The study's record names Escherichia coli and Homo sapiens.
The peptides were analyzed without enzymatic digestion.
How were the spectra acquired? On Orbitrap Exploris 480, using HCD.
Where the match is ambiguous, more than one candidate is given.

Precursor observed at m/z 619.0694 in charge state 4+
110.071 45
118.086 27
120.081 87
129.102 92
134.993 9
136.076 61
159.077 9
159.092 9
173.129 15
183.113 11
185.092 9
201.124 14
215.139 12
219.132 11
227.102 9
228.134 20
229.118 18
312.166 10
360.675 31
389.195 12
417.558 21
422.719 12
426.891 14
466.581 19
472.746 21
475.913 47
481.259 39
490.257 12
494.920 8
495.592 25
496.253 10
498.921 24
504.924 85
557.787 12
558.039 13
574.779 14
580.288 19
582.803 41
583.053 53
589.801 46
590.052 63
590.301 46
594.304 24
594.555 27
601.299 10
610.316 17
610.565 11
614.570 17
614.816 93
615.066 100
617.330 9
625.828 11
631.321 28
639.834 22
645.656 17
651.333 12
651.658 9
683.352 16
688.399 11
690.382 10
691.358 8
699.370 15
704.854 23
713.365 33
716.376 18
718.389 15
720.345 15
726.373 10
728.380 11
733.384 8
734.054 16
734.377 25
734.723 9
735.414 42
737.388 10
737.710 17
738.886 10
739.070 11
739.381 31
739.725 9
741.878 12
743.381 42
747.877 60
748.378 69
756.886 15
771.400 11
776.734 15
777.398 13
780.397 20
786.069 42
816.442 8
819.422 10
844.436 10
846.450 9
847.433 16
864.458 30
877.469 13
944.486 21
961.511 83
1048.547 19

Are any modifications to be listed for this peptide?
Yes, the following: acetylation on the N-terminus.

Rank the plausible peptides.
[Acetyl]-SRRYDSRTTIFSPEGRLYQV 99%

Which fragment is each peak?
y1 at 118.086; imm. F at 120.081; imm. Y at 136.076; int SP at 185.092; int TI at 215.139; int PE at 227.102; y2-H2O at 228.134; y2-NH3 at 229.118; b5++ at 360.675; b9+++ at 389.195; b10+++ at 426.891; y8-NH3++ at 472.746; b11+++ at 475.913; y8++ at 481.259; b12+++ at 504.924; b9-NH3++ at 574.779; b14+++ at 580.288; y10-NH3++ at 589.801; y10-NH3++ 13C at 590.301; prec-H2O++++ at 614.570; prec-NH3++++ at 614.816; prec-NH3++++ 13C at 615.066; b10-NH3++ at 631.321; b10++ at 639.834; b16+++ at 651.333; b11-NH3++ at 704.854; b11++ at 713.365; int PEGRLY at 716.376; y6-NH3 at 718.389; b5 at 720.345; y6 at 735.414; b18+++ at 743.381; b12-H2O++ at 747.877; b12-NH3++ at 748.378; b12++ at 756.886; b19+++ at 786.069; y7-H2O at 846.450; y7-NH3 at 847.433; y7 at 864.458; y15++ at 877.469; y8-NH3 at 944.486; y8 at 961.511; y9 at 1048.547